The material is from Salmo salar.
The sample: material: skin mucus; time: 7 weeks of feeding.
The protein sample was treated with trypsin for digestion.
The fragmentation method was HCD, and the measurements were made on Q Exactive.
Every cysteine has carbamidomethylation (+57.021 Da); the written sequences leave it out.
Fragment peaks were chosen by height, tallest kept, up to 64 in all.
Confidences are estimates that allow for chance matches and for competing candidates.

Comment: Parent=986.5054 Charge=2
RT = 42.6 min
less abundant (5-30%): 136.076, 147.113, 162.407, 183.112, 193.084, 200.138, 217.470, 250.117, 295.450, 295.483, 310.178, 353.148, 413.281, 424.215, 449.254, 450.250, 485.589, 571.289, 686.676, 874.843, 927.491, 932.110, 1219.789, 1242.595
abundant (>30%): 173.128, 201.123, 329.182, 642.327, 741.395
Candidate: TVQVTSNSDISVVAFNYK [confident, 99%]
Modified residues: none; Chemical formula: C87H138N22O30; Calculated mass: 1970.9949 Da; Precursor mass error: +0.7 ppm; Precursor neutral mass: 1970.996 Da
Labelled peaks: 147.113 (y1) | 310.178 (y2) | 424.215 (y3) | 571.289 (y4) | 642.327 (y5) | 741.395 (y6) | 927.491 (y8) | 201.123 (b2) | 329.182 (b3) | 183.112 (b2-H2O) | 173.128 (a2) | 136.076 (imm. Y)